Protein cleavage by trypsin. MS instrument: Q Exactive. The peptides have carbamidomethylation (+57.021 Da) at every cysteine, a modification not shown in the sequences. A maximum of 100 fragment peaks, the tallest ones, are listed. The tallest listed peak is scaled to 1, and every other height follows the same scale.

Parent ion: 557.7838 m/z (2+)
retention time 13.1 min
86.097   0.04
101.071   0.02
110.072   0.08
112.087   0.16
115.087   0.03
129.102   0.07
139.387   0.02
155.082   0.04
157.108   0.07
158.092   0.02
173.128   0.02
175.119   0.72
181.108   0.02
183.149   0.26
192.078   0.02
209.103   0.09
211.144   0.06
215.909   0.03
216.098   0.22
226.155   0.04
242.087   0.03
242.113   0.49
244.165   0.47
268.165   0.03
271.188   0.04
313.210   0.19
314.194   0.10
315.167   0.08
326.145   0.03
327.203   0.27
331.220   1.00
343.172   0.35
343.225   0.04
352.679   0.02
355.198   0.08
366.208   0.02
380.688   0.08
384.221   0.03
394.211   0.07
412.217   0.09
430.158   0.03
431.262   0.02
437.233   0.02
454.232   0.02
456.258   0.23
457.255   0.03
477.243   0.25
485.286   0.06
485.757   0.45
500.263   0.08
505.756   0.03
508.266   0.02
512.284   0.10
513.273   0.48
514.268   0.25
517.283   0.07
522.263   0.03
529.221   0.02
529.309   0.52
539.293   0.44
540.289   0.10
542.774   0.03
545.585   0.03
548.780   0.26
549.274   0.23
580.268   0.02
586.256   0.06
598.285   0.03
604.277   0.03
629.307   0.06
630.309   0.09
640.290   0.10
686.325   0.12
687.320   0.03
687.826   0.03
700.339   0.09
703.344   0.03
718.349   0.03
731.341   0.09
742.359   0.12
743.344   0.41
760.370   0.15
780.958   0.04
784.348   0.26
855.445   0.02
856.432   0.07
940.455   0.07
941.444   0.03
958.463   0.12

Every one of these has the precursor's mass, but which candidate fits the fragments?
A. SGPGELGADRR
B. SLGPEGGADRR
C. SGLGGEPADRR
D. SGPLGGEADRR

Answer: D
Matching the b and y ions to the spectrum gives 10 for A, 10 for B, 9 for C and 15 for D.

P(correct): 99%
Annotated peaks: 175.119 [y1] | 331.220 [y2] | 517.283 [y4] | 703.344 [y6] | 760.370 [y7] | 380.688 [y7^2] | 437.233 [y8^2] | 485.757 [y9^2] | 514.268 [y10^2] | 242.113 [b3] | 355.198 [b4] | 412.217 [b5] | 598.285 [b7] | 784.348 [b9] | 940.455 [b10] | 157.108 [y1-18] | 158.092 [y1-17] | 313.210 [y2-18] | 314.194 [y2-17] | 500.263 [y4-17] | 629.307 [y5-17] | 686.325 [y6-17] | 343.172 [y6-18^2] | 742.359 [y7-18] | 743.344 [y7-17] | 855.445 [y8-18] | 856.432 [y8-17] | 477.243 [y9-17^2] | 505.756 [y10-17^2] | 394.211 [b5-18] | 580.268 [b7-18] | 327.203 [a4] | 548.780 [precursor-18^2] | 549.274 [precursor-17^2] | 155.082 [GP internal] | 183.149 [PL-28 internal] | 211.144 [PL internal] | 268.165 [GPL internal] | 454.232 [PLGGE internal] | 86.097 [immonium L/I] | 112.087 [immonium R-17]